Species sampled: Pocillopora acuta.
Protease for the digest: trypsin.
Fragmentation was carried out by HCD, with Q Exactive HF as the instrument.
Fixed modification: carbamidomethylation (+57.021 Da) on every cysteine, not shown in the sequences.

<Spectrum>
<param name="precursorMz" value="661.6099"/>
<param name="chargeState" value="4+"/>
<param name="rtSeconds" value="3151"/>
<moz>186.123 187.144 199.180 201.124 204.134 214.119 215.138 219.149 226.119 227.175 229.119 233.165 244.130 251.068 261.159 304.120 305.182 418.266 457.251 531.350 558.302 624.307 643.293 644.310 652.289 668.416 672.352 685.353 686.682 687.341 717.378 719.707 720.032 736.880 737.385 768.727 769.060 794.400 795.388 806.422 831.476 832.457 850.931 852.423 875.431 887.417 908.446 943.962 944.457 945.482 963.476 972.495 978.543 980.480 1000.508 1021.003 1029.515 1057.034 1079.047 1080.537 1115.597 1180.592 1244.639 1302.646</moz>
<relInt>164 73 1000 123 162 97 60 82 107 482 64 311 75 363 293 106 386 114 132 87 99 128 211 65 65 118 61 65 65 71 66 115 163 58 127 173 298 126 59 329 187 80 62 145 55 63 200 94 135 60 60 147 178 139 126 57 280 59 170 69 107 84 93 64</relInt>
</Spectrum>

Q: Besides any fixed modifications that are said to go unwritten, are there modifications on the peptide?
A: No modifications to list.

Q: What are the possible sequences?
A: IILFVNKDIDEVEHFYHLITGK
Match probability: 99%
Other candidates: none close

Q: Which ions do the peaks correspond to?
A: y(2)-H2O at 186.123 | IT-CO internal at 187.144 | a(2) at 199.180 | y(4)-NH3²⁺ at 201.124 | y(2) at 204.134 | VN internal at 214.119 | IT internal at 215.138 | b(2) at 227.175 | DI internal at 229.119 | LF-CO internal at 233.165 | KD internal at 244.130 | LF internal at 261.159 | y(3) at 305.182 | y(4) at 418.266 | y(5) at 531.350 | y(9)²⁺ at 558.302 | y(6) at 668.416 | y(11)²⁺ at 672.352 | y(17)³⁺ at 686.682 | y(18)³⁺ at 719.707 | y(12)²⁺ at 736.880 | y(19)³⁺ at 768.727 | y(19)³⁺ iso1 at 769.060 | y(13)²⁺ at 794.400 | y(20)³⁺ at 806.422 | y(7) at 831.476 | y(14)²⁺ at 850.931 | y(15)²⁺ at 908.446 | y(16)²⁺ at 972.495 | y(8) at 978.543 | y(17)-NH3²⁺ at 1021.003 | y(17)²⁺ at 1029.515 | b(17)²⁺ at 1057.034 | y(18)²⁺ at 1079.047 | y(9) at 1115.597 | y(10) at 1244.639

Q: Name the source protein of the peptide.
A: FAM124 domain-containing protein (pdam_00005903, A0A3M6TB73, Pocillopora damicornis), residues 324 to 345; the same sequence is also encoded elsewhere (other genes: 1).

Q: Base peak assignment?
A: The ion a(2) accounts for m/z 199.180: the first 2 residues (II), charge 1+, minus CO.

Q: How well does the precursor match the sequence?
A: Against the calculated m/z of 661.6100, the error is -0.1 ppm.